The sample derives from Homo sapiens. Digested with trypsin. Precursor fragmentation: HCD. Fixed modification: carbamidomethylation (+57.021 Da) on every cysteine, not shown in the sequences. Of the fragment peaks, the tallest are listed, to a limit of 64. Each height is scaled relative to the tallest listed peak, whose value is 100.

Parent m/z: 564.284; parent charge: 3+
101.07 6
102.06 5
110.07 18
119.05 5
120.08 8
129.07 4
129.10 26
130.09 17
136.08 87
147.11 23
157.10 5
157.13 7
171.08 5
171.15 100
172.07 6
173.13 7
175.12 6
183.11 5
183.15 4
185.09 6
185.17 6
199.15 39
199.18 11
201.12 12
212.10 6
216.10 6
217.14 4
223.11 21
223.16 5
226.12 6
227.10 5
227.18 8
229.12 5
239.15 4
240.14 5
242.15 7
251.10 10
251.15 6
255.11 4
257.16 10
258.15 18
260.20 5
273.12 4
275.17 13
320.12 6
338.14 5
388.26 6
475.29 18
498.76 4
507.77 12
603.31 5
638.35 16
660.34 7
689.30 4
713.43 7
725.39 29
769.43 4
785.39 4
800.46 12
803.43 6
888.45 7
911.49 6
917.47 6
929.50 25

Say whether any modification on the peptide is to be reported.
No, none to report.

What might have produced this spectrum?
VVGNTTSGSYSYSIQK - 99%

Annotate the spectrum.
101.07 -> Imm-Q, 129.10 -> y1-H2O, 130.09 -> y1-NH3, 136.08 -> Imm-Y, 147.11 -> y1, 157.10 -> internal VG, 171.15 -> a2, 172.07 -> internal GN, 173.13 -> internal SI-CO, 183.11 -> internal SI-H2O, 199.15 -> b2, 201.12 -> internal SI, 216.10 -> internal NT, 223.11 -> internal SY-CO, 242.15 -> internal IQ, 251.10 -> internal SY, 255.11 -> internal GNT-H2O, 257.16 -> y2-H2O, 258.15 -> y2-NH3, 273.12 -> internal GNT, 275.17 -> y2, 388.26 -> y3, 475.29 -> y4, 638.35 -> y5, 725.39 -> y6, 888.45 -> y7

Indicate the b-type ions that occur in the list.
b2.

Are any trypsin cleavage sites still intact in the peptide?
No missed sites.